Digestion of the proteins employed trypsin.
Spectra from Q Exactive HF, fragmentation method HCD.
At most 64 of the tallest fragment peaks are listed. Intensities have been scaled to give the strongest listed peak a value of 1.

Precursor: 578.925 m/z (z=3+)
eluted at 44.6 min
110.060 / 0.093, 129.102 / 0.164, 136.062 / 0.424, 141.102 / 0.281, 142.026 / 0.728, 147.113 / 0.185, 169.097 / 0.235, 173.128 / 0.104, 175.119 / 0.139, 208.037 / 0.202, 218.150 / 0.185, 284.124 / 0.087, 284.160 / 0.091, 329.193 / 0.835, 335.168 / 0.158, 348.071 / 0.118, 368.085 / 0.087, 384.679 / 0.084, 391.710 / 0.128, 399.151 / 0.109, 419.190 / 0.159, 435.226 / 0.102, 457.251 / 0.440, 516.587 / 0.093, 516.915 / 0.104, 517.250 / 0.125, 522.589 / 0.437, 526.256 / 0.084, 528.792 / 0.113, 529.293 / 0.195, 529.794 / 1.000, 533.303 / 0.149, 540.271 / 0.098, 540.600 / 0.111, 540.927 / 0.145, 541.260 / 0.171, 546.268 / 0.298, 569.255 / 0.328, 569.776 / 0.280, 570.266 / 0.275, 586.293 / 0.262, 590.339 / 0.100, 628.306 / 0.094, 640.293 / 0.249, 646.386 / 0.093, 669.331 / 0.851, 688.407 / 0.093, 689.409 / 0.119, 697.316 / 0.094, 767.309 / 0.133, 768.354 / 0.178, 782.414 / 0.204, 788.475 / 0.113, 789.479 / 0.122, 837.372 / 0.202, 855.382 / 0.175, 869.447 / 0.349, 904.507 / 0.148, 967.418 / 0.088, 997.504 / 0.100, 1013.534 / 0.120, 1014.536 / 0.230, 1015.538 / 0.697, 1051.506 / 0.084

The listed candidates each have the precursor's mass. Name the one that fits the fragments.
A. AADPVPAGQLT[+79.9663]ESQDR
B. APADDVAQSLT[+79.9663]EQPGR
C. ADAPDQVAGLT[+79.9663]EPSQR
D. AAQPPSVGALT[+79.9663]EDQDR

B
Matched b and y ions per candidate: 1 for A, 11 for B, 4 for C and 1 for D.

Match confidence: confident
Assignments: 175.119 y1, 329.193 y3, 457.251 y4, 586.293 y5, 767.309 y6, 967.418 y8, 169.097 b2, 569.255 b6, 640.293 b7, 768.354 b8, 855.382 b9, 669.331 y6-98, 335.168 y6-98(2+), 782.414 y7-98, 391.710 y7-98(2+), 869.447 y8-98, 435.226 y8-98(2+), 997.504 y9-98, 837.372 b9-18, 1051.506 b11-98, 141.102 a2, 541.260 a6, 546.268 p-98(3+), 284.124 PAD internal, 399.151 PADD internal